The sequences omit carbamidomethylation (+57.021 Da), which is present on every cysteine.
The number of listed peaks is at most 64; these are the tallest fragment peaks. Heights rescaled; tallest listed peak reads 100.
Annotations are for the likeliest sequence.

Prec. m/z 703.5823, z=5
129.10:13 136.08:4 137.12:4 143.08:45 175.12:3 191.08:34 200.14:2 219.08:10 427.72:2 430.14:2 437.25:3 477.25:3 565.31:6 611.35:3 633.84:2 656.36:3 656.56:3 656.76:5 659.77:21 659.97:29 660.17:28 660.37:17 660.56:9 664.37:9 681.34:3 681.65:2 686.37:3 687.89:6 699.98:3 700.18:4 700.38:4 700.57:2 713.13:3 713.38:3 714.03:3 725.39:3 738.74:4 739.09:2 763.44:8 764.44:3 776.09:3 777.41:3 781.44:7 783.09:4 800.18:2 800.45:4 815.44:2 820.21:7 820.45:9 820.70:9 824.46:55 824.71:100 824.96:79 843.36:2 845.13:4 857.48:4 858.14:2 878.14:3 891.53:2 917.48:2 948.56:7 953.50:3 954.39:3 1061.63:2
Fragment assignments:
| m/z | ion |
|---|---|
| 136.08 | immonium Y |
| 175.12 | y1 |
| 191.08 | a2 |
| 219.08 | b2 |
| 437.25 | y3 |
| 565.31 | y4 |
| 659.77 | y28 5+ |
| 659.97 | y28 5+ 13C |
| 660.17 | y28 5+ 13C2 |
| 660.37 | y28 5+ 13C3 |
| 664.37 | y5 |
| 687.89 | y12 2+ |
| 699.98 | precursor-NH3 5+ |
| 700.18 | precursor-NH3 5+ 13C |
| 725.39 | int(PIRKDD) |
| 763.44 | y6 |
| 781.44 | y20 3+ |
| 824.96 | y14-NH3 2+ |
| 857.48 | y22 3+ |
| 917.48 | b24 3+ |
| 948.56 | y8 |
| 1061.63 | y9 |
Match: SMPIRKDDEVQVVRGHYKGQQIGKVVQVYR isolated at M+1 [90%]
Chemical formula: C154H254N48O44S
Calculated monoisotopic mass: 3511.8834 Da
Intensity explained: 46%
Order not fixed by the main ion series: S1-M2, P3-D8, E9-V10, Q11-K18, G19-Q21, G23-K24, V28-Y29

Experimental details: The sample was sourced from Homo sapiens. Sample details: material: cell lysate; method: SILAC, Q Exactive; silac pair: MCF-10A vs MCF-7. Proteins were digested with trypsin. Fragmentation technique: HCD.